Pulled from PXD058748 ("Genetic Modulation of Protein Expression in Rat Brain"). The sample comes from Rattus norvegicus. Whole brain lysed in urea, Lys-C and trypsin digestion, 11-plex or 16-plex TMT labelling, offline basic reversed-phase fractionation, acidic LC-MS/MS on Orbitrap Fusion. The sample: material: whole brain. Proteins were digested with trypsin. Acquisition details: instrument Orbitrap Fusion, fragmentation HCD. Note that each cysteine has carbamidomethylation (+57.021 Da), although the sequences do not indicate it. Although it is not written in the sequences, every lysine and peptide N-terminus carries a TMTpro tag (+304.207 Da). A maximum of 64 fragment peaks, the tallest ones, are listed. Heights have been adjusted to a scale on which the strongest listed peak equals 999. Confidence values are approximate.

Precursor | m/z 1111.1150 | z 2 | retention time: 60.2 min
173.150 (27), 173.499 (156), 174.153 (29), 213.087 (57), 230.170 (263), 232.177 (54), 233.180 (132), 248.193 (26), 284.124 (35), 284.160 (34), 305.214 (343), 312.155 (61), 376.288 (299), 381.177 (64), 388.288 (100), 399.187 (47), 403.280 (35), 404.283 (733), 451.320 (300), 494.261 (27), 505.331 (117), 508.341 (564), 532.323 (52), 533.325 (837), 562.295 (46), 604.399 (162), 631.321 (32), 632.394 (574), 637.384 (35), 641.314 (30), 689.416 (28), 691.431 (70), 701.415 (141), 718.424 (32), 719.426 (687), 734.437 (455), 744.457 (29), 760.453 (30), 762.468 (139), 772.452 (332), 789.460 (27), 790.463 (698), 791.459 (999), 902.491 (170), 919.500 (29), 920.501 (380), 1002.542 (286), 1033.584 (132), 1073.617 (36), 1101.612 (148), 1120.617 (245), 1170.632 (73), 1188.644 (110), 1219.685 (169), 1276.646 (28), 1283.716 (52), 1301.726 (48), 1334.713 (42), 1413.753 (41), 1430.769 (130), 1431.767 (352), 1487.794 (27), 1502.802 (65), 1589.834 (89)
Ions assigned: 451.32 y1+ +K | 508.34 y2+ +G | 637.38 y3+ +E | 734.44 y4+ +P | 791.46 y5+ +G | 920.50 y6+ +E | 1033.58 y7+ +I | 1120.62 y8+ +S | 1219.69 y9+ +V | 1334.71 y10+ +D | 1431.77 y11+ +P | 1502.80 y12+ +A | 1589.83 y13+ +S | 404.28 b1+ +V | 533.33 b2+ +E | 632.39 b3+ +V | 719.43 b4+ +S | 790.46 b5+ +A | 1002.54 b7+ +PD | 1101.61 b8+ +V | 1188.64 b9+ +S | 1301.73 b10+ +I | 1430.77 b11+ +E | 1487.79 b12+ +G | 902.49 y6-H2O+ | 1413.75 y11-H2O+ | 701.42 b4-H2O+ | 772.45 b5-H2O+ | 1170.63 b9-H2O+ | 1283.72 b10-H2O+ | 376.29 a1+ | 505.33 a2+ | 604.40 a3+ | 691.43 a4+ | 762.47 a5+ | 1073.62 a8+ | 213.09 internal PD | 284.12 internal APD | 312.16 internal PDV | 399.19 internal PDVS | 641.31 internal PDVSIE | 305.21 tag ion
Sequence: VEVSAPDVSIEGPEGK - 0.99
Modified residues: only the fixed ones; Formula: C85[13C]14H163N19[15N]4O33; Precursor error: +0.9 ppm; Explained intensity: 89%; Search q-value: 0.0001; Protein's organism: Rattus norvegicus; Measured neutral mass: 2220.215 Da; Stretches of unproven order: none